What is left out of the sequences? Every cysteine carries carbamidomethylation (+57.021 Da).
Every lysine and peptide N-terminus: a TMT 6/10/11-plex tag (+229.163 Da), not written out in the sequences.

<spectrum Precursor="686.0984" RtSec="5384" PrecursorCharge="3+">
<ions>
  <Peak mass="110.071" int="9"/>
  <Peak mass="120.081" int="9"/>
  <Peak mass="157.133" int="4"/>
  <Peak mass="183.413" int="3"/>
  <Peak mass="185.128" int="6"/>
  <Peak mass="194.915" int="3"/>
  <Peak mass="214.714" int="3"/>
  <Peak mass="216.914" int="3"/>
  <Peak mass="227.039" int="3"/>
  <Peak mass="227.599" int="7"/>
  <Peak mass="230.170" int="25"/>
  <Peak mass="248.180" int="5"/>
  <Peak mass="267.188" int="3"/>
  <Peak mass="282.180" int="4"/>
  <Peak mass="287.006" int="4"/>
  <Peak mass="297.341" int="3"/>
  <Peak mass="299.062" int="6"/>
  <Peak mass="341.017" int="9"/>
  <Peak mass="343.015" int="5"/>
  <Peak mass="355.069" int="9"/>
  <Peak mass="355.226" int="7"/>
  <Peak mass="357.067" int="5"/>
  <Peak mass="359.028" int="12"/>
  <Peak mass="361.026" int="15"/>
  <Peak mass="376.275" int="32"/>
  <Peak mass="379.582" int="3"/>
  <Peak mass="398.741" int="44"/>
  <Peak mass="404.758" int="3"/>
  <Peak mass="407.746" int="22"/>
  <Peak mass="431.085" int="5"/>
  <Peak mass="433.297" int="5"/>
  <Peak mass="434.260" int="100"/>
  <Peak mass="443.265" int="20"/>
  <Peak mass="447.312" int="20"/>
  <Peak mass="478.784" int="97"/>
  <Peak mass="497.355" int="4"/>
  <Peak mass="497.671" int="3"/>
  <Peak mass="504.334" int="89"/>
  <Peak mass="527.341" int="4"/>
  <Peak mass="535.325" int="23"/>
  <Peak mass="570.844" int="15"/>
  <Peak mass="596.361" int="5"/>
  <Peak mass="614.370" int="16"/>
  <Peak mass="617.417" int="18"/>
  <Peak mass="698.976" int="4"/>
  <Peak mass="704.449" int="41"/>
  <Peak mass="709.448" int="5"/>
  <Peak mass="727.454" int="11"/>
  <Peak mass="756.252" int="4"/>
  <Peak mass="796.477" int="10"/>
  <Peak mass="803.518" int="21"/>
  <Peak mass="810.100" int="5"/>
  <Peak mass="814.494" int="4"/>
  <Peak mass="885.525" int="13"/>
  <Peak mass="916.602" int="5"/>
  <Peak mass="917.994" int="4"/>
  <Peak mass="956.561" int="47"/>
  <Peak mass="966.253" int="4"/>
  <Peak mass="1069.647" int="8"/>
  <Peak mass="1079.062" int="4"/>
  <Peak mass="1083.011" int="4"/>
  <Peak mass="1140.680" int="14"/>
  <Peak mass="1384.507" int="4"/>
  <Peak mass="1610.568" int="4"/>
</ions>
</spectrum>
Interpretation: SPLSISAALALVSLGAK [80%] / SPLSISAALAIVSLGAK [20%]
The I/L forms fit the peaks equally well.
Matched peaks (first sequence):
376.275,y1+
447.312,y2+
504.334,y3+
617.417,y4+
704.449,y5+
803.518,y6+
916.602,y7+
527.341,b3+
614.370,b4+
727.454,b5+
885.525,b7+
956.561,b8+
1069.647,b9+
1140.680,b10+
596.361,b4-H2O+
709.448,b5-H2O+
796.477,b6-H2O+
230.170,cleaved tag

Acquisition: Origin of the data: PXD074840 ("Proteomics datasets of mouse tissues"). Organism: Mus musculus. Recorded for this sample: strain: C57BL/6N; sex: male and female mixed in TMT set. Protein digestion was performed with trypsin. The peptide ions were fragmented by HCD; the mass spectrometer was Orbitrap Exploris 240.